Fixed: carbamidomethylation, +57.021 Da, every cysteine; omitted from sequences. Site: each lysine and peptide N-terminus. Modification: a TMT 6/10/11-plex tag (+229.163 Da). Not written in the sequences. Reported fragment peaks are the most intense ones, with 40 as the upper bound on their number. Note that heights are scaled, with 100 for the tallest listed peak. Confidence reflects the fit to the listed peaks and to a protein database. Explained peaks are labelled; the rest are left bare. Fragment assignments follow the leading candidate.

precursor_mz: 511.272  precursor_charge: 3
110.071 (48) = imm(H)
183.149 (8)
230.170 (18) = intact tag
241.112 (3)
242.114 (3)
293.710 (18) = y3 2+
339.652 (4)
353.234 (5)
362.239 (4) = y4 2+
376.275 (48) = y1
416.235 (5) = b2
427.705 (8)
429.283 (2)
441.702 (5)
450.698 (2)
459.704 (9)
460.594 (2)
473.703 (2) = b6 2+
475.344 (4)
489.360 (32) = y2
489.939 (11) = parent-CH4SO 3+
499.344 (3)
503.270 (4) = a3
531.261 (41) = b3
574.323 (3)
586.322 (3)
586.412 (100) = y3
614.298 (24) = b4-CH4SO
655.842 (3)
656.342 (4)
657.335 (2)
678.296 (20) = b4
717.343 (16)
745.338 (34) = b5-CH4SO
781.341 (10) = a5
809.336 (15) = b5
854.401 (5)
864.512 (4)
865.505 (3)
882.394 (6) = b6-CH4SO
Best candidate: GEDM[Oxidation]MHPLK
Assignment confidence: 99%
Competing matches: nothing close
PTMs: oxidation on M4 | Molecular formula: C60[13C]8H112N14[15N]2O19S2 | Intensity explained: 81% | Bond coverage: 7 of 8 | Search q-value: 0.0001 | Precursor neutral mass: 1530.794 Da

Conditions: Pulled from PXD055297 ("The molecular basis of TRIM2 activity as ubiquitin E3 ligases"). Organisms in this study: Homo sapiens and Mus musculus. Sample conditions: method: TMT isobaric labelling, high pH reversed-phase fractionation, nanoLC-MS/MS DDA; fraction: fraction 11. The proteins had been digested by trypsin. The experiment used HCD for fragmentation.